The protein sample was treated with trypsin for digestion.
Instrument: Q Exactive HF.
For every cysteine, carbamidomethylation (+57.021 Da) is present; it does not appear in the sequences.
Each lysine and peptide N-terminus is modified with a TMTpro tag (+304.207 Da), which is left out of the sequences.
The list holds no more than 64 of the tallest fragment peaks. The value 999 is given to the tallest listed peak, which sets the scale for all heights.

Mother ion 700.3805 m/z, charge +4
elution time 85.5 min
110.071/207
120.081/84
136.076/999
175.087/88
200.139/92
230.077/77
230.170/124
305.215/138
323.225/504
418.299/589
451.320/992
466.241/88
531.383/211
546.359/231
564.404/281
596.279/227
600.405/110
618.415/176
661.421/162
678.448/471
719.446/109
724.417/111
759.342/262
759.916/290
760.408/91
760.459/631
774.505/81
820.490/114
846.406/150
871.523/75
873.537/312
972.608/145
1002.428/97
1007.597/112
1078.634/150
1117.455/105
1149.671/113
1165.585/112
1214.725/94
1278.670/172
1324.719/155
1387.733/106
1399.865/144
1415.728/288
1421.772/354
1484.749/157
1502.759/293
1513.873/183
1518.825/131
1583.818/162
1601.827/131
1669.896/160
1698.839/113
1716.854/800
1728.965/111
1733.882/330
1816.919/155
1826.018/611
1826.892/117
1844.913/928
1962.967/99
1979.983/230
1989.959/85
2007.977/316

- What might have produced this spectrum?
  1. NDLSICGTLHSVDQYLNIK [0.95]

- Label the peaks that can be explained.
  136.076: imm Y, 451.320: y1+, 1844.913: b14+, 1716.854: b13+, 678.448: y3+, 2007.977: b15+, 1502.759: b11+, 1415.728: b10+, 564.404: y2+, 1979.983: a15+, 110.071: imm H, 1278.670: b9+, 1583.818: b12-H2O+, 661.421: y3-NH3+, 1484.749: b11-H2O+, 1816.919: a14+, 305.215: whole tag, 1601.827: b12+, 1826.892: b14-H2O+, 1698.839: b13-H2O+, 1165.585: b8+, 1387.733: a10+, 1989.959: b15-H2O+, 774.505: y4-NH3+
Further peaks fit a co-eluting peptide: LPPASTPTSPSSPGLSPVPPPDKVDGFSR, 5+, precursor 699.99. Ions: 466.241: y4+, 871.523: b6+, 1324.719: y9+, 1421.772: y10+, 1518.825: y11+